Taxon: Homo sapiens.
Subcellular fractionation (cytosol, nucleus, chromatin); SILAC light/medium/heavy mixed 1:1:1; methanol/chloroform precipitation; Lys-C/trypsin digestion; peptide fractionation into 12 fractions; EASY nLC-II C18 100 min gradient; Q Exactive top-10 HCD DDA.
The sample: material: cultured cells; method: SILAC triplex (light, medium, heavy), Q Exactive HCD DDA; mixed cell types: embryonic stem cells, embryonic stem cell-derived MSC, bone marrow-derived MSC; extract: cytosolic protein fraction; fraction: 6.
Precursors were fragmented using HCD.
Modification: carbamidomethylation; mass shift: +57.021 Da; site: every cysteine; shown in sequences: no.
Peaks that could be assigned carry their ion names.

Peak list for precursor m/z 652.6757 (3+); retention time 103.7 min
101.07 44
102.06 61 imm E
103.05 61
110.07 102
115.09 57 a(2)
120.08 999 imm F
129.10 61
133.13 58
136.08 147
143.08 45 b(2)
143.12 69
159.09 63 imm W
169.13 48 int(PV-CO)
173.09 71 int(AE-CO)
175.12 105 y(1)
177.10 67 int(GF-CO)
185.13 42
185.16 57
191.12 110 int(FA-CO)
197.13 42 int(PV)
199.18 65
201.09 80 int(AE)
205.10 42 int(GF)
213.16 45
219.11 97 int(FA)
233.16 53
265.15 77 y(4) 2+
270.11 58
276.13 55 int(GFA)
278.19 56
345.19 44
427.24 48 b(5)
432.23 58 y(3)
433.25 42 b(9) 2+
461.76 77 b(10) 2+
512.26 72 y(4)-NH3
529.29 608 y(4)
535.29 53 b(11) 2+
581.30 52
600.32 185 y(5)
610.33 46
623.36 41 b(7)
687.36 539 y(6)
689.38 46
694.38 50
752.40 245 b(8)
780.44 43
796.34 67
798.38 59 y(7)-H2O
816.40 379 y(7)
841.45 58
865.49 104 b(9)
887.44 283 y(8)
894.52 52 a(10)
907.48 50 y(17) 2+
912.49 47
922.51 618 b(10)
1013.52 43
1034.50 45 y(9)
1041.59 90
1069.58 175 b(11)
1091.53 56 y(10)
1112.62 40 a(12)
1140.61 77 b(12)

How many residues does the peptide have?
The peptide has 19 residues.

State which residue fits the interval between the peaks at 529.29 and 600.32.
For a gap of 71.03, the match is alanine (A), with residue mass 71.04.

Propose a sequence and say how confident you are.
1) AAGARPVELGFAESAPAWR (confidence 99%)

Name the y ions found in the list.
y1, y3, y4, y5, y6, y7, y8, y9, y10 and y17.